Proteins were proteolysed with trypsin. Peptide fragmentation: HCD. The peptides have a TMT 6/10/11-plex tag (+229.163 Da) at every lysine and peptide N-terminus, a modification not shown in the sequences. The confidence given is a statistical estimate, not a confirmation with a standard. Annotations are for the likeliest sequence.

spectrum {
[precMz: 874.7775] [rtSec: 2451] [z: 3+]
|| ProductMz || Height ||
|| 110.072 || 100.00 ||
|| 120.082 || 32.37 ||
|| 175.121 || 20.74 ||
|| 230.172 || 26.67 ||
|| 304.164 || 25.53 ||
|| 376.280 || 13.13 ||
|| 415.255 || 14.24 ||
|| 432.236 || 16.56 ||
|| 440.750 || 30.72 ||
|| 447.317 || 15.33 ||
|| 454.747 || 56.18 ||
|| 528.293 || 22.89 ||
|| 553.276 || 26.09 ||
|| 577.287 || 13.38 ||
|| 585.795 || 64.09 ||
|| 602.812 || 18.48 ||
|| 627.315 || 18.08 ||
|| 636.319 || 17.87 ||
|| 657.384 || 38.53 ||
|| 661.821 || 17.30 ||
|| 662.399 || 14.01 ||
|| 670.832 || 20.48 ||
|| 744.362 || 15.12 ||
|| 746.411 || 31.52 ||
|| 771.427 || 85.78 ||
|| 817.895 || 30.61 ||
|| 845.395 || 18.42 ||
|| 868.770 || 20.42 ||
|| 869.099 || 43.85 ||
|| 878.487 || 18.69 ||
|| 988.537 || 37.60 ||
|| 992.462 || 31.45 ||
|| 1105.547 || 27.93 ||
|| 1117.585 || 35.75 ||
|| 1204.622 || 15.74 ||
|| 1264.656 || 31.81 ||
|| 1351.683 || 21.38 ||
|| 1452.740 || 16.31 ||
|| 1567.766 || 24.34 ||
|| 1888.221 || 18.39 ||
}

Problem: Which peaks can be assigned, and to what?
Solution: 175.121 is y1 +R, 304.164 is y2 +E, 746.411 is y6, 988.537 is y8 +LE, 1117.585 is y9 +E, 1264.656 is y10 +F, 1351.683 is y11 +S, 1452.740 is y12 +T, 1567.766 is y13 +D, 415.255 is b2 +NA, 657.384 is b4 +IE, 771.427 is b5 +N, 454.747 is b6^2 +H, 585.795 is b8^2 +FD, 636.319 is b9^2 +T, 817.895 is b12^2 +SFE, 577.287 is b8-NH3^2, 627.315 is b9-H2O^2, 670.832 is b10-H2O^2, 744.362 is b11-H2O^2, 868.770 is precursor-H2O^3, 869.099 is precursor-NH3^3, 110.072 is Imm-H, 120.082 is Imm-F, 230.172 is cleaved tag

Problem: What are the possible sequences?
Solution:
#1 NAIENHFDTSFELESLLEER - near certain, 99%

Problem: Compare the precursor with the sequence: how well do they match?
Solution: Computed m/z 874.7677, giving +11.2 ppm error.